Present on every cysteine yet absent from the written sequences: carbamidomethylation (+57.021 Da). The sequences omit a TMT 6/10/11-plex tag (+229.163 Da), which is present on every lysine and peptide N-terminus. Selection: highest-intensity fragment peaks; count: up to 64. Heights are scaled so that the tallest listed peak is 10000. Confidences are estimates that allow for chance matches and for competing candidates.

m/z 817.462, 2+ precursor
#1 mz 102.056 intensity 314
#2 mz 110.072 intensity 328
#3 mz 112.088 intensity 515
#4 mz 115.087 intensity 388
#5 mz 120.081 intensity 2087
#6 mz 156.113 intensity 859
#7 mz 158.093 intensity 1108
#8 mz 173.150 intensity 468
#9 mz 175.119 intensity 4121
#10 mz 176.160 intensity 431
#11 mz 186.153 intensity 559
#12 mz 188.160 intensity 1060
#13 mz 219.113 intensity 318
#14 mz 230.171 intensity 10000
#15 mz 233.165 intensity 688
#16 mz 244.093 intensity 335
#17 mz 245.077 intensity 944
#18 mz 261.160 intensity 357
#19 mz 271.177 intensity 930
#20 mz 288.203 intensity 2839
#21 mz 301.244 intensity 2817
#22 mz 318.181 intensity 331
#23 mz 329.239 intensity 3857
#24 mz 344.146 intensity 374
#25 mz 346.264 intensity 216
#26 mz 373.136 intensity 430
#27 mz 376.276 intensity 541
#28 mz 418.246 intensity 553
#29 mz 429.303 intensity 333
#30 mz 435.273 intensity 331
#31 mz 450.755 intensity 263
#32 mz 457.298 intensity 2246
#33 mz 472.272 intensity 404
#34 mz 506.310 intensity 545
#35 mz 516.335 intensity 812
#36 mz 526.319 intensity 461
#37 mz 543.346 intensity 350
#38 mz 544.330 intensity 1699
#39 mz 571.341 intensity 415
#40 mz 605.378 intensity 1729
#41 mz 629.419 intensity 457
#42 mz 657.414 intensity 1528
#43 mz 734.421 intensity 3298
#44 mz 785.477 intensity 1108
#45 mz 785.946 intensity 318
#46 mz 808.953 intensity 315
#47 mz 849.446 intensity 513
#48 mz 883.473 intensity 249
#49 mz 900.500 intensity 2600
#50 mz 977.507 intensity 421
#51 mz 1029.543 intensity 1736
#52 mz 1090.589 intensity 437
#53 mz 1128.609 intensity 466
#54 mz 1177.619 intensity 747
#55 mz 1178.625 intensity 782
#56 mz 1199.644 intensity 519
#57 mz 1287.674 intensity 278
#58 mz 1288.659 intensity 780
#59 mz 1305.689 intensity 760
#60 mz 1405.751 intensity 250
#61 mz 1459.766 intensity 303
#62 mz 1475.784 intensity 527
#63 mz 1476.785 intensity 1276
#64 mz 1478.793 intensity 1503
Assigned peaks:
175.119  y1+ +R
288.203  y2+ +L
435.273  y3+ +F
506.310  y4+ +A
605.378  y5+ +V
734.421  y6+ +E
849.446  y7+ +D
977.507  y8+ +Q
1090.589  y9+ +L
1177.619  y10+ +S
1305.689  y11+ +Q
329.239  b1+ +V
457.298  b2+ +Q
544.330  b3+ +S
657.414  b4+ +L
785.477  b5+ +Q
900.500  b6+ +D
1029.543  b7+ +E
1128.609  b8+ +V
1199.644  b9+ +A
158.093  y1-NH3+
271.177  y2-NH3+
418.246  y3-NH3+
1287.674  y11-H2O+
1288.659  y11-NH3+
526.319  b3-H2O+
883.473  b6-NH3+
301.244  a1+
429.303  a2+
516.335  a3+
629.419  a4+
808.953  precursor-NH3++
219.113  int. AF
233.165  int. FL-CO
244.093  int. QD
245.077  int. DE
261.160  int. FL
318.181  int. VAF
344.146  int. DEV
373.136  int. QDE
102.056  imm. E
112.088  imm. R-NH3
120.081  imm. F
230.171  tag ion
1178.625  y10+ iso1
Top hit: VQSLQDEVAFLR [99%]
Modified residues: only the fixed ones; Molecular formula: C70[13C]4H121N18[15N]O22; Calculated monoisotopic mass: 1632.9038 Da; Explained intensity: 85%; Bond coverage: 11 of 11; Source protein: Neurofilament medium polypeptide (Nefm, P08553); Position in protein: 222-233; Measured neutral mass: 1632.909 Da; Residues the ladder does not order: none

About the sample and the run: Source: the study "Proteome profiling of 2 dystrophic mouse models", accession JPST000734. The sample derives from Mus musculus. Sample details: strain: C57BL/6 background; material: tibialis anterior muscle; health: mixed: healthy and Duchenne muscular dystrophy models; time: 80 weeks of age; multiplexed genotypes: wild type, mdx, mdx52 (3 mice each); fraction: IEF fraction 40. Peptides were produced with trypsin as the protease. Instrument used: Q Exactive. Fragmentation used: HCD.